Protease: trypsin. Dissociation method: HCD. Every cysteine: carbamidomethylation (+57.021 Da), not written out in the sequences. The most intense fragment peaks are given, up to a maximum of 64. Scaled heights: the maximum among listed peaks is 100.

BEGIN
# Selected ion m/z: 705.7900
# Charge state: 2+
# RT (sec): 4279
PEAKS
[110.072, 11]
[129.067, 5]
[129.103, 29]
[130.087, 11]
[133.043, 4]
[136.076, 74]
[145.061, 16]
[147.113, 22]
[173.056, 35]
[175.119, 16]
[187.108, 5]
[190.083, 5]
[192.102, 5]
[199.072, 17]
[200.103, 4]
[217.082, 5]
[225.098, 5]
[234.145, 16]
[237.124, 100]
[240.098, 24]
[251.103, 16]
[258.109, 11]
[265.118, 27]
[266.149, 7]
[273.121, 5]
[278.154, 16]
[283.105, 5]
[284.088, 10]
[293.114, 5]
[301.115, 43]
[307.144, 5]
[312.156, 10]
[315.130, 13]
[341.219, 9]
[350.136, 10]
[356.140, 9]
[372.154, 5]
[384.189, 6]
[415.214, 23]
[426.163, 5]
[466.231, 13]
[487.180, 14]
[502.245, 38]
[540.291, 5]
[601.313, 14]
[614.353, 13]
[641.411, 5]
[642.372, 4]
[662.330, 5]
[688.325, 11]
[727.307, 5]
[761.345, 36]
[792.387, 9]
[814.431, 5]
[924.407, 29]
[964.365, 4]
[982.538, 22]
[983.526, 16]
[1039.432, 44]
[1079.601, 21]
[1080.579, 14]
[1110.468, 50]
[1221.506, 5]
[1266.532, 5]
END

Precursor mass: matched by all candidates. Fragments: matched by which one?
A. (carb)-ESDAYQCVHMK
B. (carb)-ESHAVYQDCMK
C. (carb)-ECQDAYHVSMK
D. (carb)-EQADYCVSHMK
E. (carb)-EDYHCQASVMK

Candidate D: (carb)-EQADYCVSHMK. Matched b and y fragment ions: 4 for A, 3 for B, 4 for C, 13 for D and 3 for E.

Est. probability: 90%
Peak assignments:
mz,ion
110.07,imm H
129.10,y1-H2O
130.09,y1-NH3
133.04,imm C(cam)
136.08,imm Y
145.06,a1
147.11,y1
173.06,b1
187.11,internal-VS
200.10,internal-QA
225.10,internal-SH
273.12,a2
278.15,y2
283.11,b2-H2O
284.09,b2-NH3
301.12,b2
315.13,internal-QAD
350.14,internal-ADY
356.14,internal-SHM
372.15,b3
415.21,y3
487.18,b4
502.25,y4
601.31,y5
761.35,y6
924.41,y7
1039.43,y8
1110.47,y9
1221.51,y10-NH3